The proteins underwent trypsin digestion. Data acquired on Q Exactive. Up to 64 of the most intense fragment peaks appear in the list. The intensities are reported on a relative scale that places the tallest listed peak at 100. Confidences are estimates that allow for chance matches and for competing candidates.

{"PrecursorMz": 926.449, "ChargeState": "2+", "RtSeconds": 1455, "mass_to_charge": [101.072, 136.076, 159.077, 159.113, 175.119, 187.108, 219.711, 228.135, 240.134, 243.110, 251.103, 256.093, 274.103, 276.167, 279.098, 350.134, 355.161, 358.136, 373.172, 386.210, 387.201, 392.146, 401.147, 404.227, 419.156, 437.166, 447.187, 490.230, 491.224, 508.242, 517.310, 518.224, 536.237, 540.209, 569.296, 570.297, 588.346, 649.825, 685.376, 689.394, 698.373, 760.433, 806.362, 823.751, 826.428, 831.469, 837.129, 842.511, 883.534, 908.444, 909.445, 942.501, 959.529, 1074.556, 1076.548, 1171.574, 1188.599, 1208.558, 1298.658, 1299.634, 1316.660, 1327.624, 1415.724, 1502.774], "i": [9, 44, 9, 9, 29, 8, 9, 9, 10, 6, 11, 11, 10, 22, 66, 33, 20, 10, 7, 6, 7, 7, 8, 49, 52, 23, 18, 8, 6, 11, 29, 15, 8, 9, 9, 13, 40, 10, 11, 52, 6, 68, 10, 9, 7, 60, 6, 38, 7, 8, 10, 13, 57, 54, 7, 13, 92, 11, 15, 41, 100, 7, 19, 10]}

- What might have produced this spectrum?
  YDASVQNDQAATAIQTR - almost certain

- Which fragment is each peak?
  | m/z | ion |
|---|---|
| 101.07 | imm. Q |
| 136.08 | imm. Y |
| 159.08 | int. AS |
| 159.11 | int. SV-CO |
| 175.12 | y1 |
| 187.11 | int. SV |
| 228.14 | int. VQ |
| 243.11 | int. QN |
| 251.10 | a2 |
| 256.09 | int. DAS-H2O |
| 274.10 | int. DAS |
| 276.17 | y2 |
| 279.10 | b2 |
| 350.13 | b3 |
| 358.14 | int. QND |
| 373.17 | int. DASV |
| 387.20 | y3-NH3 |
| 404.23 | y3 |
| 419.16 | b4-H2O |
| 437.17 | b4 |
| 508.24 | a5 |
| 517.31 | y4 |
| 518.22 | b5-H2O |
| 536.24 | b5 |
| 588.35 | y5 |
| 649.83 | y12-H2O++ |
| 689.39 | y6 |
| 760.43 | y7 |
| 831.47 | y8 |
| 942.50 | y9-NH3 |
| 959.53 | y9 |
| 1074.56 | y10 |
| 1171.57 | y11-NH3 |
| 1188.60 | y11 |
| 1298.66 | y12-H2O |
| 1299.63 | y12-NH3 |
| 1316.66 | y12 |
| 1415.72 | y13 |

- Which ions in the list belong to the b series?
  b2, b3, b4 and b5.

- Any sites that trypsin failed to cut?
  None were missed.

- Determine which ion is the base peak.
  m/z 1316.660: y12, the last 12 residues (QNDQAATAIQTR), charge 1+.

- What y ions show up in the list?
  y1, y2, y3, y4, y5, y6, y7, y8, y9, y10, y11, y12 and y13.